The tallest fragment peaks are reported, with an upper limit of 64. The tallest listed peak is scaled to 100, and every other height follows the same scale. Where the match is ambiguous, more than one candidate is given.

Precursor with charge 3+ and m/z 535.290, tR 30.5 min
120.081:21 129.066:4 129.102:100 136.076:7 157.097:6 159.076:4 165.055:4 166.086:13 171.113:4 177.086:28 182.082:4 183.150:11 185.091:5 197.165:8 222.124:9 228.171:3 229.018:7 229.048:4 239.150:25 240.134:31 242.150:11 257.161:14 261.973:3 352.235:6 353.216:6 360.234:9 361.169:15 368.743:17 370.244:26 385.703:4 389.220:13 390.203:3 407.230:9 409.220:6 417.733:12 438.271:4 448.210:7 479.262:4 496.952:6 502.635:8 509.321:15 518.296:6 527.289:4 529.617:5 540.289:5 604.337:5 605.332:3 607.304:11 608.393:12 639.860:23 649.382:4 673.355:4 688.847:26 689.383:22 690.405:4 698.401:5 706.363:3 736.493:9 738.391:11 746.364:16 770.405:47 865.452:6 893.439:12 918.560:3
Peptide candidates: {"KVAVVRT[Phospho]PPKSPSSA": "likely"}
What each peak is:
y8	770.405
y2	177.086
y13^2	688.847
y13-98^2	639.860
y14-98^2	689.383
b7-98^2	368.743
y4	361.169
b7^2	417.733
y14^2	738.391
b7-98	736.493
precursor-98^3	502.635
y5	448.210
b7-17^2	409.220
precursor-17^3	529.617
y12-98^2	604.337
y2-18	159.076
y7	673.355
y8^2	385.703
b2	228.171

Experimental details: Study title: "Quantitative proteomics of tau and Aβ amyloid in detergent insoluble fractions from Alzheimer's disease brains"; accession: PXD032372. organism=Homo sapiens. Recorded for this sample: material: frontal cortex; clinical group: Alzheimer's disease. The digest was prepared with Lys-N. Mass spectrometer: Orbitrap Eclipse. Fragmentation method: HCD.